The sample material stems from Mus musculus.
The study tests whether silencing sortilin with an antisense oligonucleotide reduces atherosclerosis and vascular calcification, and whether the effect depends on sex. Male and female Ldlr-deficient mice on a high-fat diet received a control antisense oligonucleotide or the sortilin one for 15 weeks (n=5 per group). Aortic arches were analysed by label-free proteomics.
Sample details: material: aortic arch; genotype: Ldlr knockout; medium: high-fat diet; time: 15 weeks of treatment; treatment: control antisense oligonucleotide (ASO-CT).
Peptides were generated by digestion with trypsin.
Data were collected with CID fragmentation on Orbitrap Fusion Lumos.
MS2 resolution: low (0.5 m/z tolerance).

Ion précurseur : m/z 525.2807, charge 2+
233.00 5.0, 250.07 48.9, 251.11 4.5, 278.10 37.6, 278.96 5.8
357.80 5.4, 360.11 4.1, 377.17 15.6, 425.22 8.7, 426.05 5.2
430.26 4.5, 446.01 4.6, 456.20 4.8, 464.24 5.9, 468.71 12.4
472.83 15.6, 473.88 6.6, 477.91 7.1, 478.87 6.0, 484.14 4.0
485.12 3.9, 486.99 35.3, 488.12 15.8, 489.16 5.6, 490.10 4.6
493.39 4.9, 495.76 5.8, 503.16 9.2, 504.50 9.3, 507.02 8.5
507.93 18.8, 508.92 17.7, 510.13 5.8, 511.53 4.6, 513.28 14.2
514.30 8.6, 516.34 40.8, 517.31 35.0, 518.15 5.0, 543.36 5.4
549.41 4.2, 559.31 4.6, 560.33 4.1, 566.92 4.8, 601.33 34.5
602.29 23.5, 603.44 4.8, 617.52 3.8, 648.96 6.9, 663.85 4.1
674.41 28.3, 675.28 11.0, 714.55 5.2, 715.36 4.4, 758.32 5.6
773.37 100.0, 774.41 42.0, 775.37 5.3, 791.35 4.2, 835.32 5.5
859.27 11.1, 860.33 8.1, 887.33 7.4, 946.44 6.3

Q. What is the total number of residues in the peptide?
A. The peptide is 8 residues long.

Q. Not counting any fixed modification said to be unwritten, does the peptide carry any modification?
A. No reportable modification.

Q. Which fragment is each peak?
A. y3 at 360.11, y7++ at 468.71, b4 at 504.50, precursor-H2O++ at 516.34, y5 at 674.41, y5 13C at 675.28, y6 at 773.37, y6 13C at 774.41

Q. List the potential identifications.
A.
1. LYVQWQGR | 0.95

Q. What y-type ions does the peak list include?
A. y3, y5, y6 and y7.

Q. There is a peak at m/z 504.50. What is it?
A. That peak, m/z 504.50, is b4: the first 4 residues (LYVQ), charge 1+.

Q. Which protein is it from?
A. Proline-rich Gla (G-carboxyglutamic acid) polypeptide 2 (Prrg2, A0A1B0GRN8), residues 35 to 42.

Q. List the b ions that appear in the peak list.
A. b4.